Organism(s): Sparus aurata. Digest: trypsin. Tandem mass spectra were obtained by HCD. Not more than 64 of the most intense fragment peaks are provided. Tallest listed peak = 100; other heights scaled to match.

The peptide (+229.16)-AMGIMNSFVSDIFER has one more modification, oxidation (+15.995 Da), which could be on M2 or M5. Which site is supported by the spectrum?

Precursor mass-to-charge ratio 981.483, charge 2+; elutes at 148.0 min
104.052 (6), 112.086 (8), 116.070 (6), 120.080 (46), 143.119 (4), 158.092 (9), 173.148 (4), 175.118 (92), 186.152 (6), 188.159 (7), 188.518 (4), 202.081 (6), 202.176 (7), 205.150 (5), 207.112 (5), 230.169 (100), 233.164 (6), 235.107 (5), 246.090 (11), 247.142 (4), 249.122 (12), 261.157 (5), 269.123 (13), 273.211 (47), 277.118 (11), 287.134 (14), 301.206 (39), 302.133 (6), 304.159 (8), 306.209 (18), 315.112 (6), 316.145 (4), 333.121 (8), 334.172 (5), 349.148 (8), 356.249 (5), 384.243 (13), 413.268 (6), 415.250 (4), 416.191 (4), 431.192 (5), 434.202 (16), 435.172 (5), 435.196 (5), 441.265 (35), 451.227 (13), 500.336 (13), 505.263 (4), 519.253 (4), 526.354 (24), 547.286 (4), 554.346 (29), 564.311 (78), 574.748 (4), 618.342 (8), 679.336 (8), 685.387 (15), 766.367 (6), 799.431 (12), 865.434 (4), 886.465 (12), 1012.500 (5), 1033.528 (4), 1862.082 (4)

Site assignment: M2 ((+229.16)-AM(+15.99)GIMNSFVSDIFER). b3 at 505.263 and b4 at 618.342 can be explained by M2 but not by M5.

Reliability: highly likely, 95%
Marked peaks:
mz,ion
104.052,immonium M
112.086,immonium R-NH3
120.080,immonium F
158.092,y1-NH3
175.118,y1
202.081,internal NS
207.112,internal SF-CO
230.169,cleaved tag
233.164,internal IF-CO
235.107,internal SF
246.090,internal MN
247.142,internal FV
249.122,internal FE-CO
261.157,internal IF
273.211,a1
277.118,internal FE
287.134,y2-NH3
301.206,b1
302.133,internal VSD
304.159,y2
315.112,internal MNS-H2O
316.145,internal SDI
333.121,internal MNS
334.172,internal SFV
349.148,internal NSF
384.243,b2-CH4SO
416.191,internal GIMN
434.202,y3-NH3
441.265,b3-CH4SO
451.227,y3
505.263,b3
547.286,y4-NH3
554.346,b4-CH4SO
564.311,y4
618.342,b4
679.336,y5
685.387,b5-CH4SO
766.367,y6
799.431,b6-CH4SO
865.434,y7
886.465,b7-CH4SO
1012.500,y8
1033.528,b8-CH4SO